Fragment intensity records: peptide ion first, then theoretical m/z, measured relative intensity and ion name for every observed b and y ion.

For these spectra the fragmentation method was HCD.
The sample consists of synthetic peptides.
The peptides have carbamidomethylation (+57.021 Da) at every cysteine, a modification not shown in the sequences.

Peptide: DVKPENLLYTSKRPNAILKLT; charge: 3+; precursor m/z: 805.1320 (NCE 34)
120.066 300 y1
215.103 383 b2
233.150 712 y2
343.198 154 b3
361.245 999 y3
440.250 182 b4
474.329 215 y4
569.293 142 b5
587.311 123 b10^2
683.336 265 b6
796.420 442 b7
909.504 169 b8
913.992 269 b16^2
970.534 377 b17^2
1027.076 497 b18^2
1036.099 995 y18^2
1100.147 118 y19^2
1240.774 172 y11
1341.821 168 y12

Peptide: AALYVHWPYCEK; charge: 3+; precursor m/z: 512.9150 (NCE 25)
143.081 209 b2
147.113 40 y1
256.166 58 b3
276.155 9 y2
348.655 21 y5^2
436.186 25 y3
441.694 22 y6^2
510.224 276 y7^2
559.758 249 y8^2
599.249 16 y4
641.290 607 y9^2
655.356 19 b6
696.302 309 y5
697.832 999 y10^2
733.350 266 y11^2
841.436 7 b7
882.381 203 y6
1019.440 81 y7
1118.509 24 y8

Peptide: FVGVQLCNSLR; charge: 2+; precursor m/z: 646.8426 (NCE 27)
175.119 86 y1
247.144 348 b2
288.203 42 y2
304.166 302 b3
375.235 257 y3
403.234 101 b4
445.729 45 y7^2
489.278 115 y4
495.263 19 y8^2
523.774 32 y9^2
531.293 36 b5
573.308 88 y10^2
644.377 35 b6
649.309 335 y5
762.393 384 y6
890.451 704 y7
989.520 61 y8
1046.541 999 y9

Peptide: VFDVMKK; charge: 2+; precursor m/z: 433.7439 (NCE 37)
147.113 525 y1
247.144 154 b2
275.208 999 y2
362.171 974 b3
384.210 74 y6^2
406.248 609 y3
505.317 406 y4
620.344 732 y5
767.412 577 y6

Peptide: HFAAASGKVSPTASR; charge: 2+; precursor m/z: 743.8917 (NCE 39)
175.119 165 y1
262.151 33 y2
285.135 999 b2
333.188 45 y3
356.172 216 b3
423.246 8 y8^2
427.209 164 b4
434.236 15 y4
451.756 8 y9^2
495.272 21 y10^2
498.246 50 b5
530.791 15 y11^2
531.289 158 y5
566.309 26 y12^2
601.828 28 y13^2
618.321 218 y6
642.299 7 b7
675.362 22 y14^2
717.389 173 y7
770.394 18 b8
845.484 56 y8
869.463 5 b9
902.505 168 y9
956.495 6 b10
989.537 265 y10
1060.575 210 y11
1131.612 234 y12
1202.649 508 y13
1349.717 162 y14

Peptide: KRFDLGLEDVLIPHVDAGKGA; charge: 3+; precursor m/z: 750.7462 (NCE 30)
147.076 57 y2
275.171 41 y3
285.203 13 b2
332.193 31 y4
377.696 123 y8^2
403.230 89 y5
415.748 38 b7^2
426.222 657 y9^2
480.269 50 b8^2
482.764 84 y10^2
518.257 115 y6
537.783 624 b9^2
547.299 71 b4
587.317 516 b10^2
588.840 40 y12^2
617.325 152 y7
643.859 480 b11^2
646.354 13 y13^2
660.383 57 b5
700.401 208 b12^2
717.404 40 b6
754.384 115 y8
817.457 27 b14^2
830.488 79 b7
851.437 999 y9
866.991 34 b15^2
924.504 55 b16^2
959.531 50 b8
960.023 21 b17^2
964.521 115 y10
988.534 79 b18^2
1052.581 23 b19^2
1074.558 188 b9
1077.605 84 y11
1173.626 122 b10
1286.710 150 b11
1291.700 16 y13
1399.794 140 b12

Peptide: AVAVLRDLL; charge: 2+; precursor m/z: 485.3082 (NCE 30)
132.102 47 y1
171.113 295 b2
242.150 148 b3
245.186 10 y2
341.218 19 b4
364.737 16 y6^2
400.255 12 y7^2
449.790 10 y8^2
516.314 61 y4
629.398 328 y5
725.430 47 b7
728.466 259 y6
799.504 999 y7
838.515 43 b8
898.572 9 y8

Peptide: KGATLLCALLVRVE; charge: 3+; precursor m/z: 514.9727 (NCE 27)
148.060 70 y1
247.129 29 y2
251.653 7 y4^2
257.161 6 b3
292.692 52 b6^2
308.195 91 y5^2
358.208 12 b4
364.737 74 y6^2
372.707 138 b7^2
400.255 7 y7^2
403.230 162 y3
408.226 173 b8^2
464.768 74 b9^2
471.293 164 b5
480.271 67 y8^2
502.298 850 y4
521.310 15 b10^2
584.377 302 b6
615.382 999 y5
648.895 94 b12^2
698.429 56 b13^2
728.466 335 y6
744.407 164 b7
799.504 217 y7
815.444 603 b8
928.528 257 b9
959.534 50 y8
1041.613 22 b10

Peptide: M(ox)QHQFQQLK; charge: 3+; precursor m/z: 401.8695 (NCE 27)
147.113 999 y1
194.631 11 y3^2
207.084 73 b3^2
258.661 37 y4^2
260.197 607 y2
271.113 108 b4^2
332.195 146 y5^2
344.647 81 b5^2
388.255 703 y3
408.677 206 b6^2
413.160 330 b3
464.754 489 y7^2
472.706 74 b7^2
516.314 772 y4
528.783 54 y8^2
541.219 179 b4
663.382 564 y5
688.287 104 b5
791.441 222 y6
816.346 72 b6
944.404 42 b7

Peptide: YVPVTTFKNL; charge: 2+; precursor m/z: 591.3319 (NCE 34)
132.102 151 y1
246.145 411 y2
263.139 699 b2
311.682 4 y5^2
360.192 66 b3
362.205 13 y6^2
374.240 757 y3
411.740 9 y7^2
459.260 4 b4
460.266 828 y8^2
509.800 9 y9^2
521.308 356 y4
622.356 242 y5
723.404 999 y6
822.472 242 y7
919.525 589 y8
1018.593 7 y9
1050.562 4 b9

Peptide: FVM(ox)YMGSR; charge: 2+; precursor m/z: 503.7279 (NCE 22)
175.119 7 y1
247.144 342 b2
262.151 11 y2
319.172 144 y3
380.659 285 y6^2
394.180 222 b3
430.194 149 y7^2
450.213 129 y4
557.243 41 b4
613.276 459 y5
688.283 31 b5
760.312 999 y6
859.380 62 y7

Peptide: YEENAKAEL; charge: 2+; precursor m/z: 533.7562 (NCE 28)
132.102 234 y1
261.145 30 y2
293.113 855 b2
332.182 26 y3
387.703 9 y7^2
403.688 15 b7^2
422.156 110 b3
452.225 12 y8^2
460.277 201 y4
468.209 87 b8^2
531.314 190 y5
536.199 28 b4
607.236 77 b5
645.357 319 y6
735.331 27 b6
774.399 999 y7
806.368 94 b7
903.442 336 y8
935.411 199 b8

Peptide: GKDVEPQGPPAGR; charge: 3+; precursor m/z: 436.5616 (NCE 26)
175.119 23 y1
186.124 74 b2
200.619 47 y4^2
232.140 25 y2
249.145 584 y5^2
265.134 13 b5^2
277.656 91 y6^2
301.151 38 b3
303.178 41 y3
313.661 50 b6^2
341.685 11 y7^2
377.690 97 b7^2
390.212 343 y8^2
400.230 973 y4
406.201 107 b8^2
454.727 12 b9^2
454.733 12 y9^2
497.283 583 y5
529.262 458 b5
554.305 999 y6
626.314 88 b6
682.363 77 y7
754.373 93 b7
779.416 32 y8
811.394 207 b8

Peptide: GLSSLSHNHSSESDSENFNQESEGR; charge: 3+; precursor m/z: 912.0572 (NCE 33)
171.113 358 b2
175.119 126 y1
232.140 408 y2
258.145 88 b3
361.183 122 y3
448.215 491 y4
510.746 64 b10^2
577.258 461 y5
618.784 227 b12^2
662.300 87 b13^2
705.316 465 y6
719.813 406 b14^2
763.329 223 b15^2
796.395 104 b8
819.359 999 y7
827.851 165 b16^2
884.872 219 b17^2
933.454 152 b9
966.428 577 y8
1020.486 100 b10
1080.470 500 y9
1095.439 106 y19^2
1138.955 103 y20^2
1209.513 137 y10
1282.529 110 y23^2
1296.545 300 y11
1411.572 118 y12
1438.619 119 b14
1498.604 157 y13